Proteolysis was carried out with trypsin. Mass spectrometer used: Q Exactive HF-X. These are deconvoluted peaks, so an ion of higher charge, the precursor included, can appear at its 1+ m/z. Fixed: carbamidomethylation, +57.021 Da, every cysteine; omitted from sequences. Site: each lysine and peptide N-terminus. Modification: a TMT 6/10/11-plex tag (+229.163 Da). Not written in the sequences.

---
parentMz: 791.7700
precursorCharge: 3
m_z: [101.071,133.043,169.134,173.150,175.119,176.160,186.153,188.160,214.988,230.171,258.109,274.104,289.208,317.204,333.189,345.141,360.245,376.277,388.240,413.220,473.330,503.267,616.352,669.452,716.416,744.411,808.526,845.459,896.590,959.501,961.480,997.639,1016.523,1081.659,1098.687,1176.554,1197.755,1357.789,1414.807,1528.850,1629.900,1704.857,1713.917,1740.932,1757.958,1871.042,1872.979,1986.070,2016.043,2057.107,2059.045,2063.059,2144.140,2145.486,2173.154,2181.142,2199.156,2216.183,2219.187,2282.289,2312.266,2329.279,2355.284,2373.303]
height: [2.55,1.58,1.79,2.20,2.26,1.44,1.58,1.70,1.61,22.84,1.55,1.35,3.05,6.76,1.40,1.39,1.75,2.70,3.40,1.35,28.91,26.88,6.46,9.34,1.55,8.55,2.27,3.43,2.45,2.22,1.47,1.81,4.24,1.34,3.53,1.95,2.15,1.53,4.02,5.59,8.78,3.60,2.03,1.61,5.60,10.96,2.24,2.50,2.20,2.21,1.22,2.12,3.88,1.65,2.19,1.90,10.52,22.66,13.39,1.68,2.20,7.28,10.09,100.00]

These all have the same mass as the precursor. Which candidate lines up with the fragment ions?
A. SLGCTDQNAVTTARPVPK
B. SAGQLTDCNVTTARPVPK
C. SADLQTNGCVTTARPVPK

Answer: C (SADLQTNGCVTTARPVPK). Matched ions (b and y): 11 for A, 13 for B and 25 for C.

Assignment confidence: high
Labelled peaks:
- 101.071: imm Q
- 133.043: imm C(cam)
- 230.171: intact tag
- 289.208: a1
- 317.204: b1
- 360.245: a2
- 376.277: y1
- 388.240: b2
- 473.330: y2
- 503.267: b3
- 616.352: b4
- 669.452: y4
- 716.416: a5
- 744.411: b5
- 808.526: y5-NH3
- 845.459: b6
- 896.590: y6
- 959.501: b7
- 997.639: y7
- 1016.523: b8
- 1081.659: y8-NH3
- 1098.687: y8
- 1176.554: b9
- 1197.755: y9
- 1357.789: y10
- 1414.807: y11
- 1528.850: y12
- 1629.900: y13
- 1704.857: b14
- 1740.932: y14-NH3
- 1757.958: y14
- 1871.042: y15
- 1986.070: y16
- 2057.107: y17
- 2373.303: precursor